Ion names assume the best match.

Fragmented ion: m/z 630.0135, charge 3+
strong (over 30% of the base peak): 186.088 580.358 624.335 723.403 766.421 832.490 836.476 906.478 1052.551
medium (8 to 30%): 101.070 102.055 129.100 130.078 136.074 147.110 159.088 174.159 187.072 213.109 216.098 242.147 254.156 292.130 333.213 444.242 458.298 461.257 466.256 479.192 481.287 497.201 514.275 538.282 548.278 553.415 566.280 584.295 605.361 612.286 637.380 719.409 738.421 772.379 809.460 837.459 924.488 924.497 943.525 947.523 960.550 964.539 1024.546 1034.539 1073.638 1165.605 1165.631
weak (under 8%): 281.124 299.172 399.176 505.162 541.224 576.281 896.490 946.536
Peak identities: 147.11 -> y1 | 333.21 -> y3 | 624.34 -> y5 | 723.40 -> y6 | 836.48 -> y7 | 964.54 -> y8 | 481.29 -> b4 | 580.36 -> b5 | 637.38 -> b6 | 766.42 -> b7 | 837.46 -> b8 | 924.49 -> b9 | 1052.55 -> b10 | 1165.63 -> b11 | 444.24 -> y4-NH3 | 946.54 -> y8-H2O | 947.52 -> y8-NH3 | 906.48 -> b9-H2O | 1034.54 -> b10-H2O | 738.42 -> a7 | 809.46 -> a8 | 896.49 -> a9 | 1024.55 -> a10 | 187.07 -> GE internal | 216.10 -> SQ internal | 292.13 -> YQ internal | 101.07 -> immonium Q | 102.06 -> immonium E | 136.07 -> immonium Y
Ranked matches:
1) RPNLVGEASQLVYQSVK 0.99
Chemical formula: C83H138N24O26; Monoisotopic mass: 1887.0214 Da; Precursor mass error: -1.4 ppm; Share of listed intensity explained: 59%; Order not shown by the fragments: R1-L4, Y13-Q14, S15-V16

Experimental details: Cleaved with trypsin.